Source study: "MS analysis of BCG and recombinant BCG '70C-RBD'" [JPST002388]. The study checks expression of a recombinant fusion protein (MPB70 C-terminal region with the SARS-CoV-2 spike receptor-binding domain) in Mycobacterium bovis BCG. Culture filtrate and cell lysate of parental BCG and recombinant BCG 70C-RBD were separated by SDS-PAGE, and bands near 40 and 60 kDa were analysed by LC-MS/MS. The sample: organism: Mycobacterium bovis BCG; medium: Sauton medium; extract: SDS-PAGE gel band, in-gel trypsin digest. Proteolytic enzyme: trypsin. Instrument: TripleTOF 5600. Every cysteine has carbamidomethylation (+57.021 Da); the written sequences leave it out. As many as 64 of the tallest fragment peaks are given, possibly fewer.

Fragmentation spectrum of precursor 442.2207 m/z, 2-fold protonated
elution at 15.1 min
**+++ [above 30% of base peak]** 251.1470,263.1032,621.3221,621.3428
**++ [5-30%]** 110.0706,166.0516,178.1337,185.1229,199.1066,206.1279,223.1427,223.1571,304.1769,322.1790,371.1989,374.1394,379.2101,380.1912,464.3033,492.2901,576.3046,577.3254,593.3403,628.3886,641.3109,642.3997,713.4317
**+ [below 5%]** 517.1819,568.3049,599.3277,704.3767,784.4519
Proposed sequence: HLAGLEPM[+15.9949]
Confidence: very high, 99%
Also possible: n/a
Chemical formula: C38H62N10O12S
Calculated mass: 882.4269 Da
Intensity explained: 69%
Backbone bonds with an ion: 6 of 7
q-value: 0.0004
Stretches of unproven order: H1-L2
Interpreted peaks:
166.05  y1
263.10  y2
251.15  b2
322.18  b3
379.21  b4
492.29  b5
621.34  b6
199.11  y2-CH4SO
374.14  y3-H2O
304.18  b3-H2O
223.16  a2
593.34  a6
110.07  immonium H